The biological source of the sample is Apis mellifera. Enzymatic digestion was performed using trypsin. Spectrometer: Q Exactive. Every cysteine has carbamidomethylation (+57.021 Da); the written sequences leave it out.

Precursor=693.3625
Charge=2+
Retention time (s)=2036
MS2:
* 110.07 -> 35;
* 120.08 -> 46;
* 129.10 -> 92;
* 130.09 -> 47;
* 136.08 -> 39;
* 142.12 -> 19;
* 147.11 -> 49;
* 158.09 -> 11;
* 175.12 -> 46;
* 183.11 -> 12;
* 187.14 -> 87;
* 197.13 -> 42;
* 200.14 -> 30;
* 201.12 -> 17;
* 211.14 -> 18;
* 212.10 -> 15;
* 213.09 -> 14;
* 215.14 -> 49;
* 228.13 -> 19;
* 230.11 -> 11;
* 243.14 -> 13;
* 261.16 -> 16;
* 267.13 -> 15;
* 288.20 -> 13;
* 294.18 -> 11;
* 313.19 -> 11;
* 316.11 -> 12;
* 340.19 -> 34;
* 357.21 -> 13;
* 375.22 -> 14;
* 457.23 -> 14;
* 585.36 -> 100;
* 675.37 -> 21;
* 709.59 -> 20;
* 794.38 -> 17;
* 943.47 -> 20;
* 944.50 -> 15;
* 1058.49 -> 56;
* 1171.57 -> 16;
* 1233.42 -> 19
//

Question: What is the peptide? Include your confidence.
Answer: ITLDNDEPIEVK, 99%

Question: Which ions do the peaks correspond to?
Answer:
- 585.36: y5
- 129.10: y1-H2O
- 187.14: a2
- 1058.49: y9
- 147.11: y1
- 215.14: b2
- 130.09: y1-NH3
- 197.13: b2-H2O
- 340.19: int. EPI
- 943.47: y8
- 211.14: int. PI
- 1171.57: y10
- 375.22: y3
- 357.21: y3-H2O

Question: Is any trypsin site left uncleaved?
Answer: Zero.

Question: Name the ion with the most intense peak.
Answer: The peak at m/z 585.36 is assigned to y5, which represents the last 5 residues (PIEVK), charge 1+.

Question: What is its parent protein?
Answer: Glucose dehydrogenase [FAD, quinone] (LOC408603, A0A7M7R2N0), residues 293 to 304.